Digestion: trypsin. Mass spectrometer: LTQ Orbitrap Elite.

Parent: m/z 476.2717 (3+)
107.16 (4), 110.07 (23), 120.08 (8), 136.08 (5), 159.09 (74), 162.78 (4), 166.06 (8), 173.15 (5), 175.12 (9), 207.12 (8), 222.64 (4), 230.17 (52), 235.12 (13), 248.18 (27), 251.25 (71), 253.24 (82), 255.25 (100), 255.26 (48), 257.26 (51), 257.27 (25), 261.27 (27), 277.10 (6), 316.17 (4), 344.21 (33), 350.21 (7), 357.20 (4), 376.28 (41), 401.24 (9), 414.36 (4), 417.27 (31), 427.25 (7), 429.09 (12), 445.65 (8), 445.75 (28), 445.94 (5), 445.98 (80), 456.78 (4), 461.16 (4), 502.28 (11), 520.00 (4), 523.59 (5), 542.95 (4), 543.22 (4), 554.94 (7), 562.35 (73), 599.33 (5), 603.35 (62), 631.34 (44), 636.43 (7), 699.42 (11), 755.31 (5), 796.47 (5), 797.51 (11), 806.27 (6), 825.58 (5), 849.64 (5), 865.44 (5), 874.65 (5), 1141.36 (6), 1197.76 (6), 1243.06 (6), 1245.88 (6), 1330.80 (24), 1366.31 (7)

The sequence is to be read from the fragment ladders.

The neutral mass of the precursor (m/z 476.2717, 3+) is 1425.793 Da.

y-ion series, C-terminus onward, starting at 19.018 (water plus a proton):
y1 376.28: +357.26 = K(+229.16)
y2 562.35: +186.07 = W
y3 699.42: +137.07 = H
y4 796.47: +97.05 = P
What is left from the last y ion to MH+: 630.33 = unidentified residues

b-ion ladder, read starting at the N-terminus, from a single proton (1.007):
b1 344.21: +343.20 = N with the terminal +229.16
b3 631.34: +287.13 = a gap that fits M + R, or T + W (order open)
b5 865.44: +234.10 = a gap that fits A + Y, or F + S, or H + P (order open)
Remainder from the last b ion to MH+ minus water: 543.35 = a gap that fits K(+229.16) + W (order open)

Result: (tmt)-N<287.13>PHWK(tmt), incomplete where a mass is shown.

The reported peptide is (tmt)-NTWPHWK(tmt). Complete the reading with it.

TW accounts for the 287.13 gap (calc. 287.127).
Peptide mass: 1425.792 Da (calculated).

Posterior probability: 0.98
Peaks accounted for: 376.28 is y(1) | 562.35 is y(2) | 699.42 is y(3) | 350.21 is y(3)²⁺ | 796.47 is y(4) | 344.21 is b(1) | 631.34 is b(3) | 865.44 is b(5) | 427.25 is b(2)-H2O | 417.27 is a(2) | 603.35 is a(3) | 110.07 is imm H | 159.09 is imm W | 230.17 is intact tag